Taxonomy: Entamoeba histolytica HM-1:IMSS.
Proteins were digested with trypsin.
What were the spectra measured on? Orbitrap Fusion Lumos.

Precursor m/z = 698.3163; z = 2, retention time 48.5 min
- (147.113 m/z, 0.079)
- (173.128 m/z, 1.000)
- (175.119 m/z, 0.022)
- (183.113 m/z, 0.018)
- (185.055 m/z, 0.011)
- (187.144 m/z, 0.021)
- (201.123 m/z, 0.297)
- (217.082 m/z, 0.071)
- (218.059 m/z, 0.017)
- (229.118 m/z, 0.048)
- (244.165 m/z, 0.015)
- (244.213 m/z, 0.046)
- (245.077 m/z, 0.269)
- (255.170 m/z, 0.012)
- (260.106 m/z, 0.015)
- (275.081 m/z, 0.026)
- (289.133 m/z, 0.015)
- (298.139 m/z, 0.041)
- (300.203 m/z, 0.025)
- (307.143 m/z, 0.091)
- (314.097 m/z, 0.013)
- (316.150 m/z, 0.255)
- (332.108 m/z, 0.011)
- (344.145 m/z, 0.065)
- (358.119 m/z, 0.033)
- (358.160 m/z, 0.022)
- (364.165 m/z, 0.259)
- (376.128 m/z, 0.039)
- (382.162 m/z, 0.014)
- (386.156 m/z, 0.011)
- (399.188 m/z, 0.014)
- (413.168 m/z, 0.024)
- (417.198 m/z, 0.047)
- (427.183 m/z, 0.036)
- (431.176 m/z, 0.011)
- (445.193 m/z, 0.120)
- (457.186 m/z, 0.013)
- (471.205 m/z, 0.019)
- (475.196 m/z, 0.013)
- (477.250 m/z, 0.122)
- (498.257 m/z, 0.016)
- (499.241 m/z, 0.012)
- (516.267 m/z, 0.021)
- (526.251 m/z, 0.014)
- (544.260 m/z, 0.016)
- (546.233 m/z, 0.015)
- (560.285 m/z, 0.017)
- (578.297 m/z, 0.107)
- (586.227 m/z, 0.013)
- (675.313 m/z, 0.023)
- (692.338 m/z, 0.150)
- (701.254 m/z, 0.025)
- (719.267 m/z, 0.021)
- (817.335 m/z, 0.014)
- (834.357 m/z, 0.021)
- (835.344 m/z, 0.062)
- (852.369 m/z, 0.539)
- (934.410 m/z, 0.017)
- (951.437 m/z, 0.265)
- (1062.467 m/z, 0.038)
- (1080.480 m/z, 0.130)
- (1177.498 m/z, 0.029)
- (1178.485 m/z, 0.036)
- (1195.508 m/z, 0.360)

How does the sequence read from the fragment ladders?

With m/z 698.3163 and charge 2+, the precursor has a neutral mass of 1394.618 Da.

Here is the y series, read from the C-terminus and starting from water plus a proton (19.018):
y1 147.113: +128.095 = K
y2 307.143: +160.030 = C(+57.02)
y3 364.165: +57.022 = G
y4 477.250: +113.085 = L/I
y5 578.297: +101.047 = T
y6 692.338: +114.041 = N
y7 852.369: +160.031 = C(+57.02)
y8 951.437: +99.068 = V
y9 1080.480: +129.043 = E
y10 1195.508: +115.028 = D
From the last y ion up to MH+: 200.12 = a gap that could be L/I + S, or T + V

The b ladder begins at 1.007 (a proton) and is read from the N-terminus:
b2 201.123: +200.116 = a gap that could be L/I + S, or T + V
b3 316.150: +115.027 = D
b4 445.193: +129.043 = E
b5 544.260: +99.067 = V

Combined: [200.116 Da]DEVC[Carbamidomethyl]NTLGC[Carbamidomethyl]K. These steps give only the mass of each gap. Read L as L or I.

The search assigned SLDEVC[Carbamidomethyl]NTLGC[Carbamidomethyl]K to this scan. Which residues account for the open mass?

Gap 200.116 -> SL (200.116)
Its calculated mass is 1394.617 Da, and the precursor gives 1394.618.

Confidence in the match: secure
Peak annotations: 173.128 (a2), 852.369 (y7), 1195.508 (y10), 201.123 (b2), 245.077 (int. DE), 951.437 (y8), 364.165 (y3), 316.150 (b3), 692.338 (y6), 1080.480 (y9), 477.250 (y4), 445.193 (b4), 578.297 (y5), 307.143 (y2), 147.113 (y1), 217.082 (int. DE-CO), 344.145 (int. DEV), 835.344 (y7-NH3), 229.118 (int. LD), 417.198 (a4), 298.139 (b3-H2O), 376.128 (int. C[Carbamidomethyl]NT), 1062.467 (y9-H2O), 427.183 (b4-H2O), 1178.485 (y10-NH3), 358.119 (int. C[Carbamidomethyl]NT-H2O), 1177.498 (y10-H2O), 275.081 (int. C[Carbamidomethyl]N), 675.313 (y6-NH3), 358.160 (int. LDE), 834.357 (y7-H2O), 516.267 (a5), 183.113 (b2-H2O), 218.059 (int. GC[Carbamidomethyl]), 560.285 (y5-H2O), 934.410 (y8-NH3), 544.260 (b5), 260.106 (int. VC[Carbamidomethyl]), 289.133 (y2-H2O), 526.251 (b5-H2O), 475.196 (int. VC[Carbamidomethyl]NT)